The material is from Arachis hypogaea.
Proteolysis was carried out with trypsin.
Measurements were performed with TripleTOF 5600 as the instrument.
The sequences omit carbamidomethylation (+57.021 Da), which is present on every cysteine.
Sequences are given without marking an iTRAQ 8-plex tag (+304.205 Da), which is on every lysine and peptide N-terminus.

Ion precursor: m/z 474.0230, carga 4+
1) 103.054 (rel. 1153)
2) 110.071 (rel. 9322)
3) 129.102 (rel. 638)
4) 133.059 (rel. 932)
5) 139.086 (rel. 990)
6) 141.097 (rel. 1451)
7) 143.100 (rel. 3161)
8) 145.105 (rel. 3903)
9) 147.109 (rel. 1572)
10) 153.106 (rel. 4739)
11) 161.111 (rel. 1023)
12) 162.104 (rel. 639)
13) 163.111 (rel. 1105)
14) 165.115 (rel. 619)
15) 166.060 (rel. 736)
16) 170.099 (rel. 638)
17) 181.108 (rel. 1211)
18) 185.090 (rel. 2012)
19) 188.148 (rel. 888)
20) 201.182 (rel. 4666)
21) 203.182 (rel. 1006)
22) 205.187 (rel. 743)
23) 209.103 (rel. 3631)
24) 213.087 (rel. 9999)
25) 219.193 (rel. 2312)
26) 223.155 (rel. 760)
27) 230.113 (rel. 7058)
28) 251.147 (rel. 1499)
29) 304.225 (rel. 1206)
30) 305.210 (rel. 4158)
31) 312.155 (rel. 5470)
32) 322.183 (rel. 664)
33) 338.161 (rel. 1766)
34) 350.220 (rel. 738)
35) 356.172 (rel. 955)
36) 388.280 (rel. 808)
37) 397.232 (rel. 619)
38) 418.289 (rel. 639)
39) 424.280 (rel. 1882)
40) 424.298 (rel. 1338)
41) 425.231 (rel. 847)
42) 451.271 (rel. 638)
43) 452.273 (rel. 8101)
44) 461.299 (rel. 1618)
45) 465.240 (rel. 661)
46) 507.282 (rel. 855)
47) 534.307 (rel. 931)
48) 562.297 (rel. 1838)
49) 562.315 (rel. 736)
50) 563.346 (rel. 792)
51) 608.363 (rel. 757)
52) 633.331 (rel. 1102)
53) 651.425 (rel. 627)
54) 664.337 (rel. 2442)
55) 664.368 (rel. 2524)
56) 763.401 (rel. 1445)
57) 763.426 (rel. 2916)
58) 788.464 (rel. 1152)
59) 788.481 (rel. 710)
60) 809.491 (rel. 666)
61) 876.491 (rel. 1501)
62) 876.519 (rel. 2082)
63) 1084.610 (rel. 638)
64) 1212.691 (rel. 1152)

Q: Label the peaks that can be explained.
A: 133.06 (y1); 230.11 (y2); 809.49 (y4); 452.27 (b1); 664.37 (b3); 763.43 (b4); 876.52 (b5); 507.28 (b6++); 1084.61 (b7); 213.09 (y2-NH3); 1212.69 (y8-NH3); 424.28 (a1); 312.16 (int. PDV); 322.18 (int. IHA); 350.22 (int. VIH); 356.17 (int. HAF); 465.24 (int. DVIH); 562.30 (int. PDVIH); 633.33 (int. PDVIHA); 788.46 (int. HAFK); 110.07 (Imm-H); 305.21 (intact tag)

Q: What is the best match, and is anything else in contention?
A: FPDVIHAFKPN (near certain)

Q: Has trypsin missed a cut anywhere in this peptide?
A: None were missed.